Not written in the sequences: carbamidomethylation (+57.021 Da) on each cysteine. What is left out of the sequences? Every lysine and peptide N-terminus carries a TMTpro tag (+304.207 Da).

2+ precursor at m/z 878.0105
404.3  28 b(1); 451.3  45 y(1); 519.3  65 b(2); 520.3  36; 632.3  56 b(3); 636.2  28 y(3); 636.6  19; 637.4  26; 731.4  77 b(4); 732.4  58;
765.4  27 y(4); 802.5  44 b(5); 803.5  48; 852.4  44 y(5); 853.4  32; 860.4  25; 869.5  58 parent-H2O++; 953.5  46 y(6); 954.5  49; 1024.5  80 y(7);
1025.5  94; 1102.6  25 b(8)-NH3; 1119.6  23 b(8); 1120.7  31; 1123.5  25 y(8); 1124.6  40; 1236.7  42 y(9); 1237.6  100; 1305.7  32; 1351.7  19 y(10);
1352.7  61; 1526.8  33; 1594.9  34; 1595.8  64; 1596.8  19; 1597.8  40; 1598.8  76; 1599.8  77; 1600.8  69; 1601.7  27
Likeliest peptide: VDLVATSEGQK (prob. 99%)
Modified residues: only the fixed ones | Backbone bonds with an ion: 9 of 10 | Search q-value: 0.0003 | Organism: Streptomyces formicae | Order taken from the database: G9-Q10

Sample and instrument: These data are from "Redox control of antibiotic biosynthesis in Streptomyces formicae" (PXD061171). Organism of origin: Streptomyces formicae. Sample details: material: whole-cell biomass; medium: SFM agar; time: 5 days growth. The enzyme used for digestion was trypsin. Data were collected with CID fragmentation on Orbitrap Eclipse. Fragment m/z values are accurate only to about 0.5.